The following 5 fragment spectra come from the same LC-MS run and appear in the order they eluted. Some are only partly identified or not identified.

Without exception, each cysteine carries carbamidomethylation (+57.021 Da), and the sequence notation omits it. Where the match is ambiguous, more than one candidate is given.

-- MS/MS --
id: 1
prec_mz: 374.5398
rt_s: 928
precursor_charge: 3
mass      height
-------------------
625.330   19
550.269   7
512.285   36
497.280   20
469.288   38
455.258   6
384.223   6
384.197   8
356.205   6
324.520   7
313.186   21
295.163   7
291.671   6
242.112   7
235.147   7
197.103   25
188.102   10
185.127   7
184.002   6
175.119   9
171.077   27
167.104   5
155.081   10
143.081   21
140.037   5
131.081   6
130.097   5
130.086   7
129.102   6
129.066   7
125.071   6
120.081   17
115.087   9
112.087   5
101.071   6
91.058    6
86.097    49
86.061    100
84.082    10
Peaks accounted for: 175.119 = y1 +R; 188.102 = y3(2+) +AE; 313.186 = b3 +QLA; 469.288 = b4 +R; 235.147 = b4(2+); 101.071 = a1; 86.097 = immonium L/I; 112.087 = immonium R-17; 120.081 = immonium F
Match: QLAREFAER via the M+2 peak
Certainty: 30%
Also possible: other (70%)
Observed mass: 1120.598 Da (M+2 peak)

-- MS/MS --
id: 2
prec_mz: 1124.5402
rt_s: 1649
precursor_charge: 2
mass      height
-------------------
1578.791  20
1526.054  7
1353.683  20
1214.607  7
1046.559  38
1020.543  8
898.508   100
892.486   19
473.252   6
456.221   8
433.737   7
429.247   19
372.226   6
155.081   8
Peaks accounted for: 372.226 = y4; 429.247 = y5 +G; 892.486 = y10; 1046.559 = y12 +PG; 1353.683 = y15 +P(ox)GH; 1578.791 = y18 +PGA; 155.081 = int PG
Match: GENGSPGAPGAP(ox)GHPGPP(ox)GPVGPAGK
Certainty: 35%
Also possible: other (65%)
Observed mass: 2247.066 Da

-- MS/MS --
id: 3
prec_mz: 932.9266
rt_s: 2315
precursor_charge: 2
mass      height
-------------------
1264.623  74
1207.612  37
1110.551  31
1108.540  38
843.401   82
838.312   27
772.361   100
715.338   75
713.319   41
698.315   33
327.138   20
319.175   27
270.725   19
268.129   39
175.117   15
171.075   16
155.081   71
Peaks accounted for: 175.117 = y1 +R; 319.175 = y3 +SG; 715.338 = y7; 772.361 = y8 +G; 843.401 = y9 +A; 1110.551 = y12 +PGL; 1207.612 = y13 +P; 1264.623 = y14 +G; 171.075 = b2 +GP(ox); 698.315 = y7-17; 155.081 = int GP; 268.129 = int GPP(ox)
Match: GP(ox)P(ox)GP(ox)M(ox)GPPGLAGPP(ox)GESGR
Certainty: 35%
Also possible: other (65%)
Observed mass: 1863.839 Da

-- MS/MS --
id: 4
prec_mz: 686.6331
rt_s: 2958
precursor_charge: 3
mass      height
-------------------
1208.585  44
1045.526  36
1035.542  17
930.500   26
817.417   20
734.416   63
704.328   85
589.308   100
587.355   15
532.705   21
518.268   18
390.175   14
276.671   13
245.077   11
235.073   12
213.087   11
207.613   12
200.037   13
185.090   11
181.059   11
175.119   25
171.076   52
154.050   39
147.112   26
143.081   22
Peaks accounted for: 175.119 = y1 +R; 518.268 = y4 +NTQ; 589.308 = y5 +A; 704.328 = y6 +D; 817.417 = y7 +L; 930.500 = y8 +L; 1045.526 = y9 +D; 1208.585 = y10 +Y; 235.073 = b2 +SM(ox); 171.076 = b2-64; 245.077 = int DE
Match: SM(ox)DEFSHYDLLDANTQR
Certainty: 98%
Also possible: none
PTMs: oxidation on M2
Explained intensity: 60%
Cleavages seen: 9 of 16
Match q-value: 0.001
Observed mass: 2056.877 Da
Termini: one end was not made by the enzyme

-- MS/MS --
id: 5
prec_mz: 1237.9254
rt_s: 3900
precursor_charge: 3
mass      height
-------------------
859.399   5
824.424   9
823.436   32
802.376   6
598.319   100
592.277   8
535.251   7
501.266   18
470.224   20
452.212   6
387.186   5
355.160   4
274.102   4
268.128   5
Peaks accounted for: nothing assigned
Match: unassigned
Observed mass: 3710.754 Da

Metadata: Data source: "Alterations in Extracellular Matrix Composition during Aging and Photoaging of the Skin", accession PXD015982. The specimen is from Homo sapiens. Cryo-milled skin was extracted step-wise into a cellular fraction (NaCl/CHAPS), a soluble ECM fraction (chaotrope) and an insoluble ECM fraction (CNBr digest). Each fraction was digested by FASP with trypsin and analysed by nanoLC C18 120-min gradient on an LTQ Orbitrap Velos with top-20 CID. The sample: material: skin, forearm (sun-exposed). The protease used was trypsin. The experiment used LTQ Orbitrap Velos as its mass spectrometer.